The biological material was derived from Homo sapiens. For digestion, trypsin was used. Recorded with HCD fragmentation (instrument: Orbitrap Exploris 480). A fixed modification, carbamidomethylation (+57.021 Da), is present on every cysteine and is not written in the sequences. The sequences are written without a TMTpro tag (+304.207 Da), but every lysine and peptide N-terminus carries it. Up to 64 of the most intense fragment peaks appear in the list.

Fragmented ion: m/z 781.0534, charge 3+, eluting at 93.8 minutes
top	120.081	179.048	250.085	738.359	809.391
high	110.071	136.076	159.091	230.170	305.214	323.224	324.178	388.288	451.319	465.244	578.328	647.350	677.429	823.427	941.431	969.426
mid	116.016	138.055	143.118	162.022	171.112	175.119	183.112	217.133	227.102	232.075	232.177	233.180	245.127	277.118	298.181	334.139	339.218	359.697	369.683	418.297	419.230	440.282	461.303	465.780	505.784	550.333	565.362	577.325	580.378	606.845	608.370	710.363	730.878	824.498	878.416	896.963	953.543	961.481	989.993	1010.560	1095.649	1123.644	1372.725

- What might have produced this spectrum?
  CLCACPFKFEGIAC
Confidence: 99%

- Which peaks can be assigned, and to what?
  179.05 y1, 250.09 y2, 809.39 b4, 738.36 b3, 120.08 immonium F, 305.21 tag ion, 969.43 b5, 465.24 b1, 578.33 b2, 823.43 b8(2+), 677.43 int. PFK, 941.43 a5, 989.99 b11(2+), 217.13 int. PF-28, 953.54 int. PFKFE, 1010.56 int. PFKFEG, 334.14 int. FEG, 961.48 b10(2+), 710.36 a3, 580.38 int. FK, 277.12 int. FE, 824.50 int. PFKF, 896.96 b9(2+), 171.11 int. GI, 1372.73 y9, 550.33 a2, 143.12 int. GI-28, 232.08 y2-18, 245.13 int. PF